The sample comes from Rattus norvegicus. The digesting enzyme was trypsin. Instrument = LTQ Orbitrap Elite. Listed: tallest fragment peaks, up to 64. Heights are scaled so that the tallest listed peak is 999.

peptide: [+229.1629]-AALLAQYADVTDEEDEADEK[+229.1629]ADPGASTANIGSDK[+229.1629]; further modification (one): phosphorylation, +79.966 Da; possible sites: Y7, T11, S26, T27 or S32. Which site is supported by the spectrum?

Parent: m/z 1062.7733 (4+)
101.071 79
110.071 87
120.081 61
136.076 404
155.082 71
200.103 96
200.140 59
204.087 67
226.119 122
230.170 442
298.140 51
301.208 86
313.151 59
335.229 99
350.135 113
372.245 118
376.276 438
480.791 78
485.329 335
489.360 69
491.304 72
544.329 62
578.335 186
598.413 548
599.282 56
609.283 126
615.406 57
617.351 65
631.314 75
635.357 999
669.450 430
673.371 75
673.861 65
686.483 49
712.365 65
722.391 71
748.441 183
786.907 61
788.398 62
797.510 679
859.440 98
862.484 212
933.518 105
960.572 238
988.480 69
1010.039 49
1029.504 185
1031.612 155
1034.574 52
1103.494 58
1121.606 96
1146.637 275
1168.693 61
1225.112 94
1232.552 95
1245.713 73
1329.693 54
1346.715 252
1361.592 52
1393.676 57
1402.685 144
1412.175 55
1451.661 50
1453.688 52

T11 is the modified position, so the peptide reads [+229.1629]-AALLAQYADVT[+79.9663]DEEDEADEK[+229.1629]ADPGASTANIGSDK[+229.1629]. The ions b7 at 960.572, b8 at 1031.612 and b9 at 1146.637 fit T11 and not Y7. T11 accounts for y9 at 1121.606, y20^2+ at 1225.112 and y12 at 1346.715, which S26 cannot do. Fits T11, not T27: y9 at 1121.606, y20^2+ at 1225.112 and y12 at 1346.715.

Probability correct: 90%
Marked peaks: immonium Q at 101.07, immonium Y at 136.08, internal-PG at 155.08, internal-AQ at 200.10, internal-PGA at 226.12, whole tag at 230.17, b1 at 301.21, internal-PGAS at 313.15, internal-YAD at 350.14, b2 at 372.25, y1 at 376.28, b3 at 485.33, y2 at 491.30, internal-K[+229.1629]AD at 544.33, y3 at 578.34, b4 at 598.41, y4-18 at 617.35, y4 at 635.36, b5 at 669.45, internal-ADEK[+229.1629] at 673.37, y12^2+ at 673.86, y5 at 748.44, b6 at 797.51, y6 at 862.48, y7 at 933.52, b7 at 960.57, y16^2+ at 1010.04, b8 at 1031.61, y8 at 1034.57, y9 at 1121.61, b9 at 1146.64, y20^2+ at 1225.11, b10 at 1245.71, y12-17 at 1329.69, y12 at 1346.72, b22-98^2+ at 1402.69, b22^2+ at 1451.66